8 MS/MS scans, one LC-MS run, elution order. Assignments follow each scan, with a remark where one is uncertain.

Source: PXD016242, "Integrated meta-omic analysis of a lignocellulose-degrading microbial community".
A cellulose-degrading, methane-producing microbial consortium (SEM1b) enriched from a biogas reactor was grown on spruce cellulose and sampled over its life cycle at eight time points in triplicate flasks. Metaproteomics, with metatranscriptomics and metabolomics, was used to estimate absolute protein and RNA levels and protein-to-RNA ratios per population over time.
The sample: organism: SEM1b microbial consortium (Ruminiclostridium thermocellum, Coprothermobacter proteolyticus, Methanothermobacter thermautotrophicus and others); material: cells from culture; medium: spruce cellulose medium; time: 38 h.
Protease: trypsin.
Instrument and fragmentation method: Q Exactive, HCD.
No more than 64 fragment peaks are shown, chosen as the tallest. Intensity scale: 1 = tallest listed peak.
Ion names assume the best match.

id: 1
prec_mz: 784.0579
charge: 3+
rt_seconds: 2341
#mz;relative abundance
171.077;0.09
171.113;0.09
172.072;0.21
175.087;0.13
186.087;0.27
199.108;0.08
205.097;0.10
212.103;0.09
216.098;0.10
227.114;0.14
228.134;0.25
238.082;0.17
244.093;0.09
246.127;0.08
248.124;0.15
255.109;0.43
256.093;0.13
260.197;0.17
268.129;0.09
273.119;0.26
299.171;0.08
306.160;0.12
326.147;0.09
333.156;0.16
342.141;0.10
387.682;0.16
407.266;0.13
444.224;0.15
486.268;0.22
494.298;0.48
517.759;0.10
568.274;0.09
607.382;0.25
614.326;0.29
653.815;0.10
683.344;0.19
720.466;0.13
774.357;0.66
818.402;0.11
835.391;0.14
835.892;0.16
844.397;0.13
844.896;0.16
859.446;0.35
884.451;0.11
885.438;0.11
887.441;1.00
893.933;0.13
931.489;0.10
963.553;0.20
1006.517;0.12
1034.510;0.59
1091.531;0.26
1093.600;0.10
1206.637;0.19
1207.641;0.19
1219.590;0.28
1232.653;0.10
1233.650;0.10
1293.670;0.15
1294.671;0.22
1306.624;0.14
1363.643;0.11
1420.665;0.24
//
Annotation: y3 = 248.124, b4 = 486.268, b6 = 614.326, b7 = 774.357, b7²⁺ = 387.682, b8 = 887.441, b8²⁺ = 444.224, b9 = 1034.510, b9²⁺ = 517.759, b10 = 1091.531, b11 = 1219.590, b12 = 1306.624, b12²⁺ = 653.815, b13 = 1363.643, b14 = 1420.665, b2-NH3 = 227.114, b17-H2O²⁺ = 844.397, b17-NH3²⁺ = 844.896, b18-H2O²⁺ = 893.933, a8 = 859.446, a9 = 1006.517, int(PT-CO) = 171.113, int(GQ) = 186.087, int(PT) = 199.108, int(FG) = 205.097, int(GGP) = 212.103, int(QS) = 216.098, int(IN) = 228.134, int(GQS-H2O) = 255.109, int(GQS) = 273.119, int(INA) = 299.171, int(FGQ) = 333.156
Interpretation: SRLEGAC[Carbamidomethyl]IFGQSGGPTSVINASAA
Match probability: 90%
Explained intensity: 61% | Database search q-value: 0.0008 | From protein: Pyrophosphate--fructose 6-phosphate 1-phosphotransferase (pfp, A3DCA6) | Location: 2-25

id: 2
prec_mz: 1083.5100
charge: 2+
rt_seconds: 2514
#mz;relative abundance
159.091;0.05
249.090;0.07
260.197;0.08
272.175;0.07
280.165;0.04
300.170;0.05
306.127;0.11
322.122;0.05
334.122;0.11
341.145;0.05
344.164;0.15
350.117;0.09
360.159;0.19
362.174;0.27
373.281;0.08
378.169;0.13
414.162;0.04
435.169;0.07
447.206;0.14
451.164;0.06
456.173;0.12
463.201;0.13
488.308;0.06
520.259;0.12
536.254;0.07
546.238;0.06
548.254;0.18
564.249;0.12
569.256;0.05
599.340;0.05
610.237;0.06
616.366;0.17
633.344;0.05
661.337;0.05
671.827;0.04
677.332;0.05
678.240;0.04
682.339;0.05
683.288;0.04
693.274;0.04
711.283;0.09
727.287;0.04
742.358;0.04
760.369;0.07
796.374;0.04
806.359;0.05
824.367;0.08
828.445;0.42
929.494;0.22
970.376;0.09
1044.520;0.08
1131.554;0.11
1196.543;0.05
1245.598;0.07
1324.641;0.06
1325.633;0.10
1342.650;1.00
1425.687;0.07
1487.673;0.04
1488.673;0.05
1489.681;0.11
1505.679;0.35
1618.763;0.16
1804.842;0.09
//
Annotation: y2 = 260.197, y3 = 373.281, y4 = 488.308, y5 = 616.366, y7 = 828.445, y8 = 929.494, y9 = 1044.520, y10 = 1131.554, y11 = 1245.598, y12 = 1342.650, y12²⁺ = 671.827, y13 = 1505.679, y14 = 1618.763, y15 = 1804.842, b3 = 362.174, b4 = 548.254, b5 = 661.337, b6 = 824.367, y5-NH3 = 599.340, y12-H2O = 1324.641, y12-NH3 = 1325.633, y13-H2O = 1487.673, b3-H2O = 344.164, b6-CH4SO = 760.369, b6-H2O = 806.359, a4 = 520.259, a5 = 633.344, a6 = 796.374, int(TM[Oxidation]) = 249.090, int(WI-CO) = 272.175, int(WI) = 300.170, int(M[Oxidation]W-CO) = 306.127, int(M[Oxidation]W) = 334.122, int(PDQ) = 341.145, int(PNSD) = 414.162, int(TM[Oxidation]W) = 435.169, int(M[Oxidation]WI) = 447.206, int(PDQD) = 456.173, int(WIM[Dioxidation]) = 463.201, int(PDQDL) = 569.256, int(M[Oxidation]WIM[Dioxidation]) = 610.237, int(PDQDLL) = 682.339, imm(W) = 159.091, y13-H2O+i = 1488.673
Interpretation: LTM[Oxidation]WIM[Dioxidation]PNSDTPDQDLLK
Match probability: 90%
Explained intensity: 79% | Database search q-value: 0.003 | From protein: Extracellular solute-binding protein family 1 (Cthe_1020, A3DE73) | Location: 52-69

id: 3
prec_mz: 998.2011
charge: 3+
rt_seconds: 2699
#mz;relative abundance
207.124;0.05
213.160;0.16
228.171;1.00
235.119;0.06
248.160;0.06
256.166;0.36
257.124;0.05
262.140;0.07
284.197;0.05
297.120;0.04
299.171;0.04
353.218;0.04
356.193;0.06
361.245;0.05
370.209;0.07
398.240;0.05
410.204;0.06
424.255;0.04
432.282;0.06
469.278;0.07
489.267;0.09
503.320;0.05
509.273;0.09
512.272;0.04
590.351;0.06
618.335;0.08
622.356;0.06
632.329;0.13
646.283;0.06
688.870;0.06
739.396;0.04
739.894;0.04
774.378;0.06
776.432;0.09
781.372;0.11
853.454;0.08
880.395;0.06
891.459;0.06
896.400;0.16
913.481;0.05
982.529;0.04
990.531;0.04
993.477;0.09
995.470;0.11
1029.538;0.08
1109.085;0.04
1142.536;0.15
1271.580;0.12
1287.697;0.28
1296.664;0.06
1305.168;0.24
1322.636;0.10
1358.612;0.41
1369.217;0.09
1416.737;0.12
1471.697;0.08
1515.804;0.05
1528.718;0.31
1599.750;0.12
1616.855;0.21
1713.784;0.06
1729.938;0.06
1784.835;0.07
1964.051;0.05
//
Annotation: y2 = 248.160, y3 = 361.245, y4 = 432.282, y5 = 503.320, y6 = 590.351, y7 = 776.432, y8 = 891.459, y9 = 990.531, y12 = 1287.697, y13 = 1416.737, y14 = 1515.804, y15 = 1616.855, y16 = 1729.938, y18 = 1964.051, y18²⁺ = 982.529, y24²⁺ = 1305.168, y25²⁺ = 1369.217, b2 = 256.166, b9 = 1029.538, b11²⁺ = 632.329, b12²⁺ = 688.870, b13²⁺ = 739.396, b15²⁺ = 853.454, b20²⁺ = 1109.085, y24-NH3²⁺ = 1296.664, a2 = 228.171, int(PH-CO) = 207.124, int(PH) = 235.119, int(PTVVD) = 512.272, int(PFTDAN) = 646.283, b13²⁺+i = 739.894
Interpretation: [Carbamidomethyl]-VVKPFTDANPHITVEPTVVDWSAALTK
Match probability: 60%

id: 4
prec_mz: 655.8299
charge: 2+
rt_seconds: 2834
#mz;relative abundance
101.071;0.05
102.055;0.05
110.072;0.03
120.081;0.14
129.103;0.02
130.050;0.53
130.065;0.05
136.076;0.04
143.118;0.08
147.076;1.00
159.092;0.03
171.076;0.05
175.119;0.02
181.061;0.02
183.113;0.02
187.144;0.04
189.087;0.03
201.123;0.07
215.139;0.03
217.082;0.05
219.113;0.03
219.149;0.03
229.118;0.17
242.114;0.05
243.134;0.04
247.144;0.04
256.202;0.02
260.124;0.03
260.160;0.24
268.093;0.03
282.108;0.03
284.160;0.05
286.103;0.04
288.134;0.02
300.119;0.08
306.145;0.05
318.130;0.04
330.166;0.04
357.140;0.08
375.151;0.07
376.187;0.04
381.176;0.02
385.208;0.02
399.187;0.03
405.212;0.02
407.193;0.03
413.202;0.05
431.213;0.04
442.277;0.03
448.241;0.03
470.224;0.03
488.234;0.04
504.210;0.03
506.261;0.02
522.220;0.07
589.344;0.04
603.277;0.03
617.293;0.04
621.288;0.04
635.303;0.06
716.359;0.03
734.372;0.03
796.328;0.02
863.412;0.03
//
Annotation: y1 = 147.076, y2 = 260.160, y4 = 448.241, b2 = 229.118, b3 = 330.166, b5 = 488.234, b6 = 635.303, b7 = 734.372, b8 = 863.412, y1-NH3 = 130.050, y2-NH3 = 243.134, y4-NH3 = 431.213, b4-H2O = 399.187, b5-H2O = 470.224, b6-H2O = 617.293, b7-H2O = 716.359, a2 = 201.123, int(TS-H2O) = 171.076, int(TL-CO) = 187.144, int(TS) = 189.087, int(TL) = 215.139, int(DT) = 217.082, int(AF) = 219.113, int(FV-CO) = 219.149, int(TSA-H2O) = 242.114, int(FV) = 247.144, int(TSA) = 260.124, int(SAF-H2O) = 288.134, int(EST-H2O) = 300.119, int(SAF) = 306.145, int(EST) = 318.130, int(DTSA) = 375.151, int(FVE) = 376.187, int(SAFV) = 405.212, int(TSAF) = 407.193, imm(Q) = 101.071, imm(E) = 102.055, imm(F) = 120.081
Interpretation: IDTSAFVESTLQ
Match probability: 99%
Explained intensity: 78% | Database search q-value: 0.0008 | From protein: Extracellular solute-binding protein family 1 (Cthe_1020, A3DE73) | Location: 134-145

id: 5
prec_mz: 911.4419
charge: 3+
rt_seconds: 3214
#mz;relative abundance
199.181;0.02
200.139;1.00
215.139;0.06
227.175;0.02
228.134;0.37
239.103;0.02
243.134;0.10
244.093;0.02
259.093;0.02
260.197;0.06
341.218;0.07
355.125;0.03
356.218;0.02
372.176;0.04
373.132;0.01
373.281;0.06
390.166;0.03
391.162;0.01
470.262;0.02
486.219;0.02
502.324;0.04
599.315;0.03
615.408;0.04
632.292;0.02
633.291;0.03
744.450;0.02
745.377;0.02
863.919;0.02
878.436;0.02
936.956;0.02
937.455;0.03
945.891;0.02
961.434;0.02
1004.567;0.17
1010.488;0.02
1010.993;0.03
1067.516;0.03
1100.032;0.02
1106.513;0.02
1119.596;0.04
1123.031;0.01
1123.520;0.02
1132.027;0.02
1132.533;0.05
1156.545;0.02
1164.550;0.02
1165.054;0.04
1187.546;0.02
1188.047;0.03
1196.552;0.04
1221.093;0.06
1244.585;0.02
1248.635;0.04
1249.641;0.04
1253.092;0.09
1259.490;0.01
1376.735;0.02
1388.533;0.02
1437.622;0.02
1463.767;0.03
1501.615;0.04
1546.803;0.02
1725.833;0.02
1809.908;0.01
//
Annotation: y2 = 260.197, y3 = 373.281, y4 = 502.324, y5 = 615.408, y6 = 744.450, y8 = 1004.567, y9 = 1119.596, y10 = 1248.635, y11 = 1376.735, y12 = 1463.767, y14 = 1725.833, y15²⁺ = 936.956, y16²⁺ = 1010.488, y17²⁺ = 1067.516, y18²⁺ = 1132.027, y19²⁺ = 1196.552, y20²⁺ = 1253.092, b2 = 228.134, b3 = 341.218, b4 = 470.262, y13-CH4SO = 1546.803, y18-CH4SO²⁺ = 1100.032, y18-H2O²⁺ = 1123.031, y18-NH3²⁺ = 1123.520, y19-CH4SO²⁺ = 1164.550, y19-H2O²⁺ = 1187.546, y19-NH3²⁺ = 1188.047, y20-CH4SO²⁺ = 1221.093, y20-NH3²⁺ = 1244.585, a2 = 200.139, int(IL-CO) = 199.181, int(LE-CO) = 215.139, int(IL) = 227.175, int(LE) = 243.134, int(EN) = 244.093, int(EE) = 259.093, int(ILE) = 356.218, int(LEE) = 372.176, int(PYE) = 390.166, int(ENF) = 391.162, int(LEEN) = 486.219, int(PYELE) = 632.292, int(PYELEL) = 745.377, y15²⁺+i = 937.455, y16²⁺+i = 1010.993, y18²⁺+i = 1132.533, y19-CH4SO²⁺+i = 1165.054, y10+i = 1249.641
Interpretation: [Carbamidomethyl]-GILEENFFDM[Oxidation]SKEDPYELELLK
Match probability: 70%

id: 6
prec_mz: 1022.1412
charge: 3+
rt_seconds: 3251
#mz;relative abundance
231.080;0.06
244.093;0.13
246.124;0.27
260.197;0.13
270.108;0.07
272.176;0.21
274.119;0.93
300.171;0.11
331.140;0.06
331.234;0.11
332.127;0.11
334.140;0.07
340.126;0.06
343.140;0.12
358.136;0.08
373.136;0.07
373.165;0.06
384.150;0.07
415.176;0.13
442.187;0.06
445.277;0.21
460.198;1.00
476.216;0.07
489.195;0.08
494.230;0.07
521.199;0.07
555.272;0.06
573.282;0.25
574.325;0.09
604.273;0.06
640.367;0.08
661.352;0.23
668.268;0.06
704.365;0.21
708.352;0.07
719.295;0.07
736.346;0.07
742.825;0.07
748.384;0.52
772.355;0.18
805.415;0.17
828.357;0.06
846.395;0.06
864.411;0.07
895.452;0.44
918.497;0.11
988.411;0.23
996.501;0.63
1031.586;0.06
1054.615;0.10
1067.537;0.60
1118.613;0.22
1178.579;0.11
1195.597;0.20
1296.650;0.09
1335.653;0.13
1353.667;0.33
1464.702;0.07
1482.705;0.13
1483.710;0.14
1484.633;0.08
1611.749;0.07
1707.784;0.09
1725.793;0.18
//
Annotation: y2 = 260.197, y3 = 331.234, y4 = 445.277, y5 = 574.325, y6 = 661.352, y7 = 748.384, y8 = 895.452, y9 = 996.501, y10 = 1067.537, y11 = 1195.597, y12 = 1296.650, y13 = 1353.667, y14 = 1482.705, y15 = 1611.749, y16 = 1725.793, b2 = 274.119, b3 = 460.198, b4 = 573.282, b5 = 736.346, b7 = 864.411, y11-NH3 = 1178.579, y13-H2O = 1335.653, y14-H2O = 1464.702, y16-H2O = 1707.784, b3-H2O = 442.187, b4-H2O = 555.272, b7-H2O = 846.395, a2 = 246.124, a5 = 708.352, int(NE) = 244.093, int(WI-CO) = 272.176, int(WI) = 300.171, int(NEE) = 373.136, int(WW) = 373.165, int(DFVN) = 476.216, y14+i = 1483.710
Interpretation: SWWIYGAGGDFVNEEGTQATFSSENALK
Match probability: 99%
Explained intensity: 74% | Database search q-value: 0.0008 | From protein: Extracellular solute-binding protein family 1 (Cthe_1020, A3DE73) | Location: 226-253

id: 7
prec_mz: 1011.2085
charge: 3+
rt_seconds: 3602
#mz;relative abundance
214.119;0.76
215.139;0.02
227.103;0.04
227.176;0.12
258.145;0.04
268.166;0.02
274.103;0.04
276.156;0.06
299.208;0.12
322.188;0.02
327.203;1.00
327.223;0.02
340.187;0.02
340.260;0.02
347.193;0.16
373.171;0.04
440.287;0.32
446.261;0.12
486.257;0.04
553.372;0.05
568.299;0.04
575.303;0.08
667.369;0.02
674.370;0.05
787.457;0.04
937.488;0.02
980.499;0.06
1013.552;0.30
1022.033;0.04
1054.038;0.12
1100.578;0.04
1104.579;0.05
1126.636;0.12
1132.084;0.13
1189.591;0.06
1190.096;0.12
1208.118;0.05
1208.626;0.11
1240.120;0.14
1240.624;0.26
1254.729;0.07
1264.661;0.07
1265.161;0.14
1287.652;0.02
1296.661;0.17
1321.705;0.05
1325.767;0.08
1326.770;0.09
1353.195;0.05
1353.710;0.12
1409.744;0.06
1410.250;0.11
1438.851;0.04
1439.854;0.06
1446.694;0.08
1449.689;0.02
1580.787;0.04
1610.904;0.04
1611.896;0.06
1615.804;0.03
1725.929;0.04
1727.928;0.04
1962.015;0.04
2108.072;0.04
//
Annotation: y2 = 276.156, y3 = 347.193, b2 = 214.119, b3 = 327.203, b4 = 440.287, b5 = 553.372, y2-H2O = 258.145, a3 = 299.208, int(TDG) = 274.103, int(LPE) = 340.187, int(LII) = 340.260, int(TDGV) = 373.171, int(PEIVE) = 568.299
Interpretation: NVLIITDGVFSMDGDIAKLPEIVELAEK with an M+2 precursor
Match probability: 60%

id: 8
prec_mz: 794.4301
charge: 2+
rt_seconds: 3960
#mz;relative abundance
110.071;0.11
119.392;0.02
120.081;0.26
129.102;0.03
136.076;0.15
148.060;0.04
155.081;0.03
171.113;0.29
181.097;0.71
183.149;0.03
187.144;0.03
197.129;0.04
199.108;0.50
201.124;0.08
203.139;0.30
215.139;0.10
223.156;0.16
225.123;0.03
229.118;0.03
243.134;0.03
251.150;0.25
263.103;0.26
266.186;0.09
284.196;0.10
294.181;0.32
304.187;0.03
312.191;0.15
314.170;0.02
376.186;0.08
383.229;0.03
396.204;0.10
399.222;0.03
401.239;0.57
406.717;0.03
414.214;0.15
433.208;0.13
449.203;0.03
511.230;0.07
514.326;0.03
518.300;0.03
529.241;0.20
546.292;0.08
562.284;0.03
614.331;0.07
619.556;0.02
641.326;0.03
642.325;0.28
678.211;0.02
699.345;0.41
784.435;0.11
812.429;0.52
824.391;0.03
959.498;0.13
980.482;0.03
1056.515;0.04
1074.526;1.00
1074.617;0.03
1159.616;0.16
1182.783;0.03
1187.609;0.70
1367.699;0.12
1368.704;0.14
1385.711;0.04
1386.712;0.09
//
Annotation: y2 = 203.139, y3 = 304.187, y4 = 401.239, y5 = 514.326, b2 = 251.150, b3 = 414.214, b4 = 529.241, b5 = 642.325, b6 = 699.345, b7 = 812.429, b7²⁺ = 406.717, b8 = 959.498, b9 = 1074.526, b10 = 1187.609, b12 = 1385.711, y4-H2O = 383.229, b3-H2O = 396.204, b4-H2O = 511.230, b9-H2O = 1056.515, b12-H2O = 1367.699, a2 = 223.156, a5 = 614.331, a7 = 784.435, a10 = 1159.616, int(LG) = 171.113, int(PT-H2O) = 181.097, int(TI-CO) = 187.144, int(TI-H2O) = 197.129, int(PT) = 199.108, int(DL-CO) = 201.124, int(TI) = 215.139, int(DL) = 229.118, int(FD) = 263.103, int(LGL) = 284.196, int(LPT-H2O) = 294.181, int(LPT) = 312.191, int(LFD) = 376.186, int(DLGL) = 399.222, int(GLFD) = 433.208, int(YDLG) = 449.203, imm(H) = 110.071, imm(F) = 120.081, imm(Y) = 136.076, b12-H2O+i = 1368.704
Interpretation: HLYDLGLFDLPTIA
Match probability: 99%
Explained intensity: 92% | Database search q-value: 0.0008 | From protein: 5-methylthioadenosine/S-adenosylhomocysteine deaminase (mtaD, L7VN71) | Location: 239-252